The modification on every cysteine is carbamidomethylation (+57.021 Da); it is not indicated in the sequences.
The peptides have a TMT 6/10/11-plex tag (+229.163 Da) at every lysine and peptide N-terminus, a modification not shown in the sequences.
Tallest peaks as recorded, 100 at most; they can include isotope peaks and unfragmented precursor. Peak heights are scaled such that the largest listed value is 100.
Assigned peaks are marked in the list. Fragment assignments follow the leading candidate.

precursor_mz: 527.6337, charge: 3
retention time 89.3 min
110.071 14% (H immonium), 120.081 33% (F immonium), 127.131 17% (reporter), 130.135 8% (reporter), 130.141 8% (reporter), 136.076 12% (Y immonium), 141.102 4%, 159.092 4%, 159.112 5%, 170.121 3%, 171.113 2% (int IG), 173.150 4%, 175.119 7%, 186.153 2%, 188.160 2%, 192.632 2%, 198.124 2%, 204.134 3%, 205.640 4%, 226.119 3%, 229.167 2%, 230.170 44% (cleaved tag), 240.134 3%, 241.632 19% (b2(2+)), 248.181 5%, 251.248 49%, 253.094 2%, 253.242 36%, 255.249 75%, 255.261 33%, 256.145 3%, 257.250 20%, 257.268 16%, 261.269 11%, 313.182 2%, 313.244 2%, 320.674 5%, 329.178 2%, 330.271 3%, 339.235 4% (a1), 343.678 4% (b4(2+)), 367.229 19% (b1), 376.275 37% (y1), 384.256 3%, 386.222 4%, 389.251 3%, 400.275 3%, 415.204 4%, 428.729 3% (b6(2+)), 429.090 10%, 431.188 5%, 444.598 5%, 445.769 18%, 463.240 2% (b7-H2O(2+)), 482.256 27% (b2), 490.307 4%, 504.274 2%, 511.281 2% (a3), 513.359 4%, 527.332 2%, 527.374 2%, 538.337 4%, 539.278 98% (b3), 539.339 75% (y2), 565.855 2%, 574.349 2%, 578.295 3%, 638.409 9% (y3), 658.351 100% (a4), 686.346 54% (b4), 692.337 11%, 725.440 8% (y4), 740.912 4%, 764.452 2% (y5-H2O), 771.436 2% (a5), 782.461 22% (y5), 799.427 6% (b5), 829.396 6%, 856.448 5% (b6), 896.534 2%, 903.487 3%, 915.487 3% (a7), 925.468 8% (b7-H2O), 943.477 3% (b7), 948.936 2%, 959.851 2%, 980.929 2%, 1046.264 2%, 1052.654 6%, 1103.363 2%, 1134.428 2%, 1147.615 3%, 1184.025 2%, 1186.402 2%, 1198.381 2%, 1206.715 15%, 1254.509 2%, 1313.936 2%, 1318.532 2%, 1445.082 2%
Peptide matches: {"HDGFIGSVYK": "confident"}
Modified residues: only the fixed ones | Chemical formula: C68[13C]8H115N15[15N]2O19 | Calculated monoisotopic mass: 1579.8764 Da | Matched intensity: 58% | Bond coverage: 9 of 9 | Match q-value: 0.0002 | Protein's organism: Cyprinodon variegatus | Neutral mass: 1579.879 Da

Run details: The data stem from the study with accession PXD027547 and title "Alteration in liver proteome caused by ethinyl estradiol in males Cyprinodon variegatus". The biological source of the sample is Cyprinodon variegatus. Recorded for this sample: run type: fraction series; material: liver; sex: male; TMT mix: 5 ethinyl estradiol 100 ng/L pools and 5 solvent control (DMSO) pools; time: 7 days exposure. Cleaved with trypsin. The mass spectrometer used for acquisition was LTQ Orbitrap Elite.